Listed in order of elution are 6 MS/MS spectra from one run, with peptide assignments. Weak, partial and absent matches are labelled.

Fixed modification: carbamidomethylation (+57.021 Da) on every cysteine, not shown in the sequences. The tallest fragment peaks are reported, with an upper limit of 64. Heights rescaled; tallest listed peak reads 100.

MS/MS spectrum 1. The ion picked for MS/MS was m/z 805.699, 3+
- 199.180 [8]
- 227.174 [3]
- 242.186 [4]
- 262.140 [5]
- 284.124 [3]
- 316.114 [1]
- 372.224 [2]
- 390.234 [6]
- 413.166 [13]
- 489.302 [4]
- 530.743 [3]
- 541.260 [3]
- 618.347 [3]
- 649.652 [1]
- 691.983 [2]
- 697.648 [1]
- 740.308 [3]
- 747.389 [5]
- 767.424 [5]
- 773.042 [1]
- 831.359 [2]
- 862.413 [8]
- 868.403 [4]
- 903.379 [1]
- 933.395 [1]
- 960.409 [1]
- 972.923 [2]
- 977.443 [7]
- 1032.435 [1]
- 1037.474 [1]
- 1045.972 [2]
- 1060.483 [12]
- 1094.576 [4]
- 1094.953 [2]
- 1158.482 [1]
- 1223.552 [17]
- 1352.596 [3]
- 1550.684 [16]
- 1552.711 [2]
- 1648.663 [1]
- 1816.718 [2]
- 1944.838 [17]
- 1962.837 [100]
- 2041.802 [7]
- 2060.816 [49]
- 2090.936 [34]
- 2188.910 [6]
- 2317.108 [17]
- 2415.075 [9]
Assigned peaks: {"199.180": "a2", "227.174": "b2", "242.186": "int. LK", "262.140": "y2", "284.124": "int. PGE", "316.114": "int. GEE", "372.224": "y3-H2O", "390.234": "y3", "413.166": "int. PGEE", "489.302": "y4", "530.743": "y9-H3PO4 2+", "618.347": "y5", "747.389": "y6", "767.424": "b7", "773.042": "precursor-H3PO4 3+", "862.413": "y7", "933.395": "y16-H3PO4 2+", "960.409": "y8-NH3", "977.443": "y8", "1045.972": "y18-H3PO4 2+", "1060.483": "y9-H3PO4", "1094.576": "b10", "1094.953": "y18 2+", "1223.552": "y10-H3PO4", "1352.596": "y11-H3PO4", "1550.684": "y13-H3PO4", "1648.663": "y13", "1962.837": "y17-H3PO4", "2060.816": "y17", "2090.936": "y18-H3PO4", "2188.910": "y18", "2415.075": "precursor"}
Interpretation: LLKPGEEPTEYT[Phospho]DDEEVKDK
P(correct): 99%
Modifications: phosphorylation on T12
Explained intensity: 83%

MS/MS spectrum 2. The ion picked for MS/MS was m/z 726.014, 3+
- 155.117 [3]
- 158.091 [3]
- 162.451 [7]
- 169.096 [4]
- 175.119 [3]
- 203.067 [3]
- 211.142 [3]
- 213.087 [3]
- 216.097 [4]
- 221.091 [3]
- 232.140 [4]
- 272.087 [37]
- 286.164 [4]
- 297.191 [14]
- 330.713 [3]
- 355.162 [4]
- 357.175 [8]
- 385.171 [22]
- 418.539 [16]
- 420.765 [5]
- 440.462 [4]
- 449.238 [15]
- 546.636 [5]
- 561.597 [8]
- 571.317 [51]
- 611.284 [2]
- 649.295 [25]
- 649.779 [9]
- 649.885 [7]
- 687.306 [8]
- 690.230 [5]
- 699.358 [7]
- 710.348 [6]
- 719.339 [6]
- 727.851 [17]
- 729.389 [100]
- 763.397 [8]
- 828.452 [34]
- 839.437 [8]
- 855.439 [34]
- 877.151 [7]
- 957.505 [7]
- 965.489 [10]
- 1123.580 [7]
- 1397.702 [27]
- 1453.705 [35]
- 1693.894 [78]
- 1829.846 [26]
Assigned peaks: {"158.091": "y1-NH3", "169.096": "int. PA", "175.119": "y1", "203.067": "b2", "216.097": "int. QS", "232.140": "y2", "272.087": "b3-H3PO4", "286.164": "y5 2+", "297.191": "int. PAK", "355.162": "int. PEQ", "385.171": "b4-H3PO4", "571.317": "y5", "699.358": "y13 2+", "729.389": "y7", "763.397": "y14 2+", "828.452": "y8", "1397.702": "y13", "1693.894": "y16"}
Interpretation: SDS[Phospho]LPAKPEQSQVSAPLEGR
P(correct): 90%
Other contenders: S[Phospho]DSLPAKPEQSQVSAPLEGR, 10%
Positional isomers that this scan does not fully resolve.
Modifications: phosphorylation on S3
Explained intensity: 57%

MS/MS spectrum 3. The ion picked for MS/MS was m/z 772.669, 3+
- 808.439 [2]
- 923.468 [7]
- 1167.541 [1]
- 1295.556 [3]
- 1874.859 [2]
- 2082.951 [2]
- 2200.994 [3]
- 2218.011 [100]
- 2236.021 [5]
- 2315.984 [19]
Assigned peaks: {"808.439": "y7", "923.468": "y8", "1167.541": "y10", "1295.556": "b11-H3PO4", "2315.984": "precursor"}
Interpretation: YYGS[Phospho]REALEEDDRLYGSGR
P(correct): 55%
Other contenders: none of these, 45%

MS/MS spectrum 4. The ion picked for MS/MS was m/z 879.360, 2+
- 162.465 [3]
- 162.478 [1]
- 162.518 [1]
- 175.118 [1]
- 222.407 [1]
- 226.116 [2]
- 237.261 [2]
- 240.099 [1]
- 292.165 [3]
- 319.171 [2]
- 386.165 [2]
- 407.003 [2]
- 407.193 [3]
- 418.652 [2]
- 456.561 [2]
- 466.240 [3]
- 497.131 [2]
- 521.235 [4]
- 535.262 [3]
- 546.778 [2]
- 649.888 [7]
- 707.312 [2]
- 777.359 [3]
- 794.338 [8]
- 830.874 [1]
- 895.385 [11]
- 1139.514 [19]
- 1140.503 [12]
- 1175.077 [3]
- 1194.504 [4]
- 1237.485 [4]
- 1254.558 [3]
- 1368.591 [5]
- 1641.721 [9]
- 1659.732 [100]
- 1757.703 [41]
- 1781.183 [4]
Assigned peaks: {"175.118": "y1", "292.165": "b2", "319.171": "y3", "407.193": "b3", "466.240": "y4", "521.235": "b4", "535.262": "y5-H3PO4", "707.312": "y7-H3PO4", "794.338": "y8-H3PO4", "895.385": "y9-H3PO4", "1139.514": "y11-H3PO4", "1194.504": "b11-H3PO4", "1237.485": "y11", "1368.591": "y13-H3PO4"}
Interpretation: YKDNPFTSGDS[Phospho]FGSR
P(correct): 95%
Modifications: phosphorylation on S11
Explained intensity: 26%

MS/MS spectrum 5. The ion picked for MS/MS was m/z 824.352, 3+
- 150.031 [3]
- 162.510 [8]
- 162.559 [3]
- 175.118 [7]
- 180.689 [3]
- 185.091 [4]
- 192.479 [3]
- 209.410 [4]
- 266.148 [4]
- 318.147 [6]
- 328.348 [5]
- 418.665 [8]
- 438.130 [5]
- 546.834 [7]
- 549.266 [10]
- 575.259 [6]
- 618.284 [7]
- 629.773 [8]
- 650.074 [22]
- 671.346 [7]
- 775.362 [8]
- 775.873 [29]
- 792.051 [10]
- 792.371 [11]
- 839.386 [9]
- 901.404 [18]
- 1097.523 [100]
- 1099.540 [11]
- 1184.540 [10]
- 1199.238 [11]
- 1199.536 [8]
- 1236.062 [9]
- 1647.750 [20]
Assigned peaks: {"175.118": "y1", "549.266": "y9 2+", "671.346": "y5", "901.404": "y7", "1097.523": "y9"}
Interpretation: RKSIDDSEM[Oxidation]ES[Phospho]PVDDVFYSR
P(correct): 25%
Other contenders: RKSIDDS[Phospho]EM[Oxidation]ESPVDDVFYSR, 15%; RKS[Phospho]IDDSEM[Oxidation]ESPVDDVFYSR, 15%; none of these, 45%
Positional isomers that this scan does not fully resolve.

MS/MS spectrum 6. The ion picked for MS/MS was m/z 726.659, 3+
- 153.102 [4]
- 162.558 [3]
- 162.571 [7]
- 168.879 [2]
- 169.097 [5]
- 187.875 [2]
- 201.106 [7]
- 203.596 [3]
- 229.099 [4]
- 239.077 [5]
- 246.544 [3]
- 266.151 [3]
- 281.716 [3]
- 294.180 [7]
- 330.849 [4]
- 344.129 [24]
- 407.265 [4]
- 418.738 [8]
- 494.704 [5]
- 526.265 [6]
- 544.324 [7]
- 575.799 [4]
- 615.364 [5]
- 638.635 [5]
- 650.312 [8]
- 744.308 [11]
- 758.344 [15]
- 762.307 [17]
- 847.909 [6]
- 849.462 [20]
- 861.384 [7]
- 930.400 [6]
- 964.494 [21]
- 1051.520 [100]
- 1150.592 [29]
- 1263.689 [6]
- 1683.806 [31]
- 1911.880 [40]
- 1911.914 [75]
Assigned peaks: {"169.097": "b2-H3PO4", "201.106": "int. PM-CO", "229.099": "int. PM", "239.077": "a2", "266.151": "b3-H3PO4", "294.180": "y2", "344.129": "int. PMD", "407.265": "y3", "526.265": "y9 2+", "544.324": "y4", "575.799": "y10 2+", "615.364": "y5", "849.462": "y7", "930.400": "b9-H3PO4", "964.494": "y8", "1051.520": "y9", "1150.592": "y10", "1263.689": "y11", "1683.806": "y15", "1911.914": "y17"}
Interpretation: S[Phospho]VPMDMSSLVSDSFAHLFK
P(correct): 95%
Modifications: phosphorylation on S1
Explained intensity: 71%

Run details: The sample was sourced from Carassius carassius. Sample details: material: brain; extract: phosphopeptides (TiO2 enrichment). Enzymatic digestion was performed using trypsin. Data acquired on Q Exactive.